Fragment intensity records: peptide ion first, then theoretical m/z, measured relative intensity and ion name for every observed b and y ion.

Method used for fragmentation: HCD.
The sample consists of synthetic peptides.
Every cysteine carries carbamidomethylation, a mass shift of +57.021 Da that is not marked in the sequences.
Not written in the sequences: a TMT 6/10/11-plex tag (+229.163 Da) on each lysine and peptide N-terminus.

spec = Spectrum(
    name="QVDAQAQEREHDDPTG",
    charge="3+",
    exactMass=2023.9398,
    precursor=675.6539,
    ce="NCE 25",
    peakList=[(177.0870,2,"y2"),(274.1397,45,"y3"),(358.2288,1,"b1"),(389.1667,7,"y4"),(528.2231,1,"y9++"),(572.3242,9,"b3"),(627.7709,1,"y11++"),(628.3333,2,"b9++"),(643.3613,4,"b4"),(692.8546,4,"b10++"),(727.3187,8,"y13++"),(761.3840,13,"b11++"),(818.8975,22,"b12++"),(842.4570,2,"b6"),(876.4109,100,"b13++"),(926.3962,1,"y8"),(1055.4388,2,"y9"),(1183.4974,2,"y10"),(1254.5345,1,"y11")]
)

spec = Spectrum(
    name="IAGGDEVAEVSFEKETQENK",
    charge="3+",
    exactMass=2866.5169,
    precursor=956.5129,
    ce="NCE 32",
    peakList=[(343.2543,100,"b1"),(376.2757,33,"y1"),(414.2914,48,"b2"),(471.3128,15,"b3"),(490.3187,44,"y2"),(528.3343,7,"b4"),(619.3613,21,"y3"),(643.3613,61,"b5"),(667.8876,53,"y7++"),(732.4089,16,"y8++"),(747.4199,16,"y4"),(772.4039,28,"b6"),(805.9431,16,"y9++"),(848.4675,30,"y5"),(849.4592,41,"y10++"),(871.4723,25,"b7"),(898.9933,31,"y11++"),(942.5094,27,"b8"),(946.0143,23,"b14++"),(963.5146,11,"y12++"),(977.5101,18,"y6"),(999.0332,19,"y13++"),(1010.5356,18,"b15++"),(1048.5674,8,"y14++"),(1061.0594,8,"b16++"),(1071.5520,20,"b9"),(1113.0887,23,"y15++"),(1125.0887,6,"b17++"),(1170.6204,13,"b10"),(1199.1129,6,"y17++"),(1227.6237,21,"y18++"),(1246.6315,8,"b19++"),(1257.6525,4,"b11"),(1263.1422,35,"y19++"),(1334.7679,5,"y7"),(1533.7634,4,"b13")]
)

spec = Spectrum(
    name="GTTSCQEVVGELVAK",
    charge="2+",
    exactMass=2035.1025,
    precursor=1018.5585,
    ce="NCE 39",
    peakList=[(287.1917,22,"b1"),(376.2757,91,"y1"),(388.2393,21,"b2"),(447.3128,89,"y2"),(489.2870,29,"b3"),(546.3813,32,"y3"),(576.3190,20,"b4"),(659.4653,29,"y4"),(736.3497,28,"b5"),(788.5079,11,"y5"),(845.5294,54,"y6"),(864.4083,42,"b6"),(944.5978,33,"y7"),(993.4509,100,"b7"),(1043.6663,20,"y8"),(1092.5193,67,"b8"),(1191.5876,32,"b9"),(1248.6091,15,"b10"),(1377.6517,36,"b11"),(1490.7358,15,"b12"),(1589.8042,10,"b13")]
)

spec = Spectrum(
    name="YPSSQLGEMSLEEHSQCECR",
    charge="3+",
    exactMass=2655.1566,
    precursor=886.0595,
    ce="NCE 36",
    peakList=[(175.1190,18,"y1"),(335.1496,31,"y2"),(393.2336,57,"b1"),(488.6898,12,"y7++"),(577.3184,25,"b3"),(624.2228,19,"y4"),(664.3503,27,"b4"),(752.2814,27,"y5"),(792.4089,100,"b5"),(839.3135,90,"y6"),(905.4930,40,"b6"),(962.5145,25,"b7"),(976.3724,81,"y7"),(1091.5570,73,"b8"),(1105.4149,49,"y8"),(1234.4575,55,"y9"),(1309.6295,22,"b10"),(1347.5416,17,"y10"),(1422.7136,17,"b11"),(1434.5736,31,"y11"),(1565.6141,22,"y12"),(1751.6782,19,"y14")]
)

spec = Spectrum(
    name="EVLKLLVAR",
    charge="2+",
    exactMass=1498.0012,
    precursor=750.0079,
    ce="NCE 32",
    peakList=[(175.1190,100,"y1"),(246.1561,12,"y2"),(359.2128,29,"b1"),(458.2812,19,"b2"),(521.3572,13,"b5++"),(570.9052,41,"y8++"),(571.3926,21,"y5"),(577.8993,33,"b6++"),(627.4335,39,"b7++"),(662.9520,33,"b8++"),(928.6232,37,"b4"),(1041.7073,54,"b5"),(1140.8030,54,"y8"),(1154.7913,27,"b6"),(1253.8597,26,"b7"),(1324.8969,82,"b8")]
)

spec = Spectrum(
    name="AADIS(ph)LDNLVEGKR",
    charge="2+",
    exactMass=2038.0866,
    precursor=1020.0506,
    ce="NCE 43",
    peakList=[(175.1190,19,"y1"),(301.2073,40,"b1"),(372.2444,21,"b2"),(487.2714,100,"b3"),(522.8218,8,"y7++"),(532.3768,3,"y2"),(589.3983,33,"y3"),(600.3555,9,"b4"),(718.4409,6,"y4"),(817.5093,5,"y5"),(930.5934,3,"y6"),(1044.6364,23,"y7")]
)

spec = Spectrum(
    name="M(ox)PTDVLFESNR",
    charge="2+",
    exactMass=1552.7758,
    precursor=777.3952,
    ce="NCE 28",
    peakList=[(175.1190,33,"y1"),(376.1939,50,"y3"),(377.2056,100,"b1"),(690.3330,33,"b4"),(864.4574,67,"y7"),(1177.5848,67,"y10"),(1178.5964,50,"b8")]
)

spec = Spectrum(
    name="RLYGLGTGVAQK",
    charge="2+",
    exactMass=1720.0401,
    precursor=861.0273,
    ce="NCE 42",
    peakList=[(376.2757,100,"y1"),(386.2713,89,"b1"),(499.3554,10,"b2"),(504.3343,49,"y2"),(524.3110,12,"b8++"),(573.8453,7,"b9++"),(575.3714,61,"y3"),(662.4187,6,"b3"),(674.4398,12,"y4"),(719.4402,10,"b4"),(731.4613,25,"y5"),(832.5090,19,"y6"),(889.5305,30,"y7"),(1002.6145,12,"y8"),(1047.6149,16,"b8"),(1059.6360,18,"y9"),(1217.7203,13,"b10"),(1222.6993,8,"y10"),(1335.7833,12,"y11"),(1345.7789,14,"b11")]
)

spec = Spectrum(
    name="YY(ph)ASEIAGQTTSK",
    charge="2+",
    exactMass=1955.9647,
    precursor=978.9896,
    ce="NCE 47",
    peakList=[(376.2757,40,"y1"),(393.2336,100,"b1"),(463.3078,36,"y2"),(564.3555,17,"y3"),(636.2632,49,"b2"),(665.4031,14,"y4"),(707.3003,24,"b3"),(794.3323,19,"b4"),(850.4832,10,"y6"),(921.5203,7,"y7"),(923.3749,39,"b5"),(1036.4590,7,"b6"),(1107.4961,6,"b7")]
)

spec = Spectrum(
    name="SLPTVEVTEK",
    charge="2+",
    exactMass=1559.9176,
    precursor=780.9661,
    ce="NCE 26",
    peakList=[(317.2022,29,"b1"),(376.2757,24,"y1"),(430.2863,89,"b2"),(505.3183,10,"y2"),(527.3391,3,"b3"),(566.3266,6,"y8++"),(606.3660,18,"y3"),(622.8686,6,"y9++"),(628.3867,6,"b4"),(705.4344,16,"y4"),(727.4551,14,"b5"),(834.4770,19,"y5"),(856.4977,14,"b6"),(933.5454,7,"y6"),(955.5662,12,"b7"),(1034.5931,6,"y7"),(1056.6139,5,"b8"),(1131.6459,100,"y8"),(1185.6565,12,"b9"),(1244.7300,11,"y9")]
)